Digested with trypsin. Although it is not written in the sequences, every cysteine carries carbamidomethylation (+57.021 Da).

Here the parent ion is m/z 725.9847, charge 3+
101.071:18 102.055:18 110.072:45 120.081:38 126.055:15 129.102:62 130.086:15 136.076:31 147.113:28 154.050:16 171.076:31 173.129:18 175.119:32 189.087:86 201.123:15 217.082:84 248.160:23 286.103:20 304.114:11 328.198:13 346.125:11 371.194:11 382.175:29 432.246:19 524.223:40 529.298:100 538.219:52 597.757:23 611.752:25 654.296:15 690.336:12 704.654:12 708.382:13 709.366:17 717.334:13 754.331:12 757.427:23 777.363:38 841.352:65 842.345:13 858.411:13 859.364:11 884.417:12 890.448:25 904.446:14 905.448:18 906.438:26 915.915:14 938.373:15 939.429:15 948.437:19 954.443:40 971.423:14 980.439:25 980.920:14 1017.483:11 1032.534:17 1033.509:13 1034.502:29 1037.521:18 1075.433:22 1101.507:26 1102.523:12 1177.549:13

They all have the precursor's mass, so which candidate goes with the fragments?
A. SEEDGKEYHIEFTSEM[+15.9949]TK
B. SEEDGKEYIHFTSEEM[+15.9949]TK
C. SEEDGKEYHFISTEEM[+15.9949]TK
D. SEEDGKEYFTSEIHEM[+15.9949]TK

The answer is C. A count of matched b and y ions gives 11 for A, 9 for B, 15 for C and 8 for D.

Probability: 0.99
Fragment ions: E immonium (102.06), H immonium (110.07), F immonium (120.08), y(1)-H2O (129.10), y(1)-NH3 (130.09), Y immonium (136.08), y(1) (147.11), int. IS-CO (173.13), a(2) (189.09), int. IS (201.12), b(2) (217.08), y(2) (248.16), b(3) (346.13), b(9)^2 (538.22), b(10)^2 (611.75), precursor-CH4SO^3 (704.65), y(6) (754.33), y(7)-CH4SO (777.36), y(7) (841.35), y(14)^2 (858.41), y(8)-CH4SO (890.45), y(15)^2 (915.92), b(8) (938.37), y(16)-CH4SO^2 (948.44), y(8) (954.44), y(16)-H2O^2 (971.42), y(16)^2 (980.44), y(9)-CH4SO (1037.52), b(9) (1075.43), y(9) (1101.51)
Apparently also in the isolation window: ESSLQDM[+15.9949]LPPSTK, 2+, precursor 724.85. Ions: b(3) (304.11), y(4) (432.25), y(5) (529.30), y(8) (904.45)